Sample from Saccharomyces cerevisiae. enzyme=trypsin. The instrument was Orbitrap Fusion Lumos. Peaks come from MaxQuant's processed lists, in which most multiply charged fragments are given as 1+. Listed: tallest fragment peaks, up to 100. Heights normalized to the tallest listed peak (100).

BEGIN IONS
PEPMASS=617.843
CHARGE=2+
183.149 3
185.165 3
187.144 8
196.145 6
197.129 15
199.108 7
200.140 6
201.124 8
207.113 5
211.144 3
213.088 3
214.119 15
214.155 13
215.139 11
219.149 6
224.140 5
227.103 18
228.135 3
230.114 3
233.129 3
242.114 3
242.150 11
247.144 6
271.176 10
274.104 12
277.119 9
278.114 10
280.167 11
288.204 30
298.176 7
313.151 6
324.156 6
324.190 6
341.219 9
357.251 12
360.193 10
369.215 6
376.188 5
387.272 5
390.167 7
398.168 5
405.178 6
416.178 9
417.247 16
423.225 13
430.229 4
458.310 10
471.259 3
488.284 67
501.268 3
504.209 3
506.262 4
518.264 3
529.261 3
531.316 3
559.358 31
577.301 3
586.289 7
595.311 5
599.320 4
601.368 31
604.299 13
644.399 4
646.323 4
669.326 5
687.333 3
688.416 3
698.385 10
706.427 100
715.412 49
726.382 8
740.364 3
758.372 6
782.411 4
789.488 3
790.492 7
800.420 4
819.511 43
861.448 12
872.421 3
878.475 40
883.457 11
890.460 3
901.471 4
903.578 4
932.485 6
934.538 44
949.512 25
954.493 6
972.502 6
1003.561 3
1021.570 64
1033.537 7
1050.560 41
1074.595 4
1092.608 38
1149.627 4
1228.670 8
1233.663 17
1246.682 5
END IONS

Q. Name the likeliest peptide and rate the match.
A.
1. AAASDIFTAVIR, probability 0.99

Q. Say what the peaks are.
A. 214.119 -> b3, 230.114 -> internal AAS, 271.176 -> y2-NH3, 274.104 -> internal ASD, 288.204 -> y2, 376.188 -> internal DIF, 387.272 -> y3, 398.168 -> b5-H2O, 416.178 -> b5, 458.310 -> y4, 501.268 -> a6, 529.261 -> b6, 559.358 -> y5, 688.416 -> y6-H2O, 706.427 -> y6, 819.511 -> y7, 934.538 -> y8, 1003.561 -> y9-H2O, 1021.570 -> y9, 1074.595 -> y10-H2O, 1092.608 -> y10

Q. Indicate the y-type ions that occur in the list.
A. y2, y3, y4, y5, y6, y7, y8, y9 and y10.